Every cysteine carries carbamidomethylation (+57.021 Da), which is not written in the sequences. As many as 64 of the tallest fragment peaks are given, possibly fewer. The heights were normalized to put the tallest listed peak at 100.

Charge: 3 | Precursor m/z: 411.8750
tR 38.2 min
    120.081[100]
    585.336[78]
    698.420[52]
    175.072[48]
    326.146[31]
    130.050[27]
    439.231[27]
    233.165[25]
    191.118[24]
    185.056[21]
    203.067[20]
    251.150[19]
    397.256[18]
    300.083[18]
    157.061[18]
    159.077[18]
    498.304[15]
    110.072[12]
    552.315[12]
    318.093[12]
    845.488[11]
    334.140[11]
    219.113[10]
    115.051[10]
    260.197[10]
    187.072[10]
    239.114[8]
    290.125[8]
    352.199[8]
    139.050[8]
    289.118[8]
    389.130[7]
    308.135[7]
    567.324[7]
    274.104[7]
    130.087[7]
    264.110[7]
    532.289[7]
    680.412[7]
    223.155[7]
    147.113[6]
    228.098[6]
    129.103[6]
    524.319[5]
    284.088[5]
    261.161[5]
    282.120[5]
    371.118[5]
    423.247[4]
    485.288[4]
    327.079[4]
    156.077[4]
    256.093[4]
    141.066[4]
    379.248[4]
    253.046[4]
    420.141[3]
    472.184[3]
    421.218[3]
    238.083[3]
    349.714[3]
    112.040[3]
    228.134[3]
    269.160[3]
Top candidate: N[Deamidated]SDAFLSTHLK (99%)
Mods: deamidation on N1
Molecular formula: C54H84N14O19
Calculated monoisotopic mass: 1232.6037 Da
Precursor error: -0.4 ppm
Explained intensity: 80%
Bonds covered: 9 of 10
Protein: C3a anaphylatoxin chemotactic receptor (C3AR1, Q16581)
Location: 285-295
Measured neutral mass: 1232.603 Da
Residues the ladder does not order: N1-S2
Annotation: 110.072 imm H, 120.081 imm F, 129.103 y1-H2O, 130.087 y1-NH3, 147.113 y1, 159.077 int(DA-CO), 175.072 a2, 185.056 b2-H2O, 187.072 int(DA), 191.118 int(AF-CO), 203.067 b2, 219.113 int(AF), 223.155 int(HL-CO), 233.165 int(FL-CO), 239.114 int(TH), 251.150 int(HL), 256.093 int(SDA-H2O), 260.197 y2, 261.161 int(FL), 274.104 int(SDA), 300.083 b3-H2O, 308.135 int(STH-H2O), 318.093 b3, 326.146 int(STH), 334.140 int(DAF), 349.714 y6++, 352.199 int(THL), 371.118 b4-H2O, 379.248 y3-H2O, 389.130 b4, 397.256 y3, 423.247 y7++, 439.231 int(LSTH), 498.304 y4, 567.324 y5-H2O, 585.336 y5, 680.412 y6-H2O, 698.420 y6, 845.488 y7

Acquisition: The biological material was derived from Homo sapiens. Fragmentation | HCD.